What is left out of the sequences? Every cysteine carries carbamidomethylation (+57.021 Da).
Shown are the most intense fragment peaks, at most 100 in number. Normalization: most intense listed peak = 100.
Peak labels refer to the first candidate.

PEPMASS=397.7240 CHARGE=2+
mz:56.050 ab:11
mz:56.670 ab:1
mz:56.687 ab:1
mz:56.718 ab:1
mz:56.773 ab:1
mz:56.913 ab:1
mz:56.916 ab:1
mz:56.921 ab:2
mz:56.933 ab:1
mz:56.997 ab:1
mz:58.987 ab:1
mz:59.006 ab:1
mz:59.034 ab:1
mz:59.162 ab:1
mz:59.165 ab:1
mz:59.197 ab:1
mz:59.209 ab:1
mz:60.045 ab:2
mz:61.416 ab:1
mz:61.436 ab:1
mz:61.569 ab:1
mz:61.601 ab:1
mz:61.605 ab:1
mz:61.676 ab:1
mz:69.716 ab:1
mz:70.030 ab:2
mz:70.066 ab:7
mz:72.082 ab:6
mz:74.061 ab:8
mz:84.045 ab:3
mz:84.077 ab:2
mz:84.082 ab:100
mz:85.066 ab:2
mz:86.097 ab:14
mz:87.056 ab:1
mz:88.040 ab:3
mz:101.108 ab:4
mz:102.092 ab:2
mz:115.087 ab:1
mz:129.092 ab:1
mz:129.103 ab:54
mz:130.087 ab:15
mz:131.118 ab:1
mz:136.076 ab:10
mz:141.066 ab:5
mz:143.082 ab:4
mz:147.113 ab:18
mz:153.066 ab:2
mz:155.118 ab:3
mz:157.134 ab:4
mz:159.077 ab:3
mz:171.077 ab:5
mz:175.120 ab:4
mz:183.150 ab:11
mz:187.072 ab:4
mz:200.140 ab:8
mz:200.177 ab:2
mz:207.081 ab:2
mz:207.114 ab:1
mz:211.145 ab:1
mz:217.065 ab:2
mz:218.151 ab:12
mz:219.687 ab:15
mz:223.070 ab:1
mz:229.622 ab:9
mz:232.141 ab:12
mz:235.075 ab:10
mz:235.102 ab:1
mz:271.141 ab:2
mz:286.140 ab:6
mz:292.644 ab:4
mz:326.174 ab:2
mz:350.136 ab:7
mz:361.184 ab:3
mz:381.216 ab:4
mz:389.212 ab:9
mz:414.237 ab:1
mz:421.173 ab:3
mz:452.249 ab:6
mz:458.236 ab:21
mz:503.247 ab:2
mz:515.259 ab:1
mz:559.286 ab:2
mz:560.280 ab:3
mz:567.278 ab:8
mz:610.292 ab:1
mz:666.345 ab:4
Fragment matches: 84.082 = Imm-K-NH3 | 129.103 = y1-H2O | 147.113 = y1 | 130.087 = y1-NH3 | 218.151 = y2 | 136.076 = Imm-Y | 389.212 = p-NH3++ | 567.278 = y5 | 200.140 = y2-H2O | 350.136 = int(DAY) | 452.249 = y4 | 72.082 = Imm-V | 286.140 = int(VDA) | 381.216 = y3 | 101.108 = a1 | 666.345 = y6 | 88.040 = Imm-D | 421.173 = int(DAYA) | 560.280 = b5-NH3 | 559.286 = b5-H2O | 326.174 = b3-NH3 | 200.177 = a2 | 211.145 = b2-NH3 | 414.237 = b4
Suggested sequence: KVDAYAK (0.99)
PTMs: none
Precursor error: +0.1 ppm
Measured neutral mass: 793.433 Da
Order taken from the database: none

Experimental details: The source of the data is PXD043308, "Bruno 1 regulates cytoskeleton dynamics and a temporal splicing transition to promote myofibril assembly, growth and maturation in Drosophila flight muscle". Derived from Drosophila melanogaster. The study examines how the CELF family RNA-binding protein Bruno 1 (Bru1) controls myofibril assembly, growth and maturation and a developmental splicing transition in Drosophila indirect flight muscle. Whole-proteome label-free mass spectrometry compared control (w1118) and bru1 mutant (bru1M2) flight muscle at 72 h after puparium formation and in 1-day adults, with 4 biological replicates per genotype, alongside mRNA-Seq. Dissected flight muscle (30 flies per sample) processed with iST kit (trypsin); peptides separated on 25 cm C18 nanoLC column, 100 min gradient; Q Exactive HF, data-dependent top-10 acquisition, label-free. The sample: material: flight muscle. Proteolysis was carried out with trypsin. Fragment spectra were generated by HCD and measured on Q Exactive HF.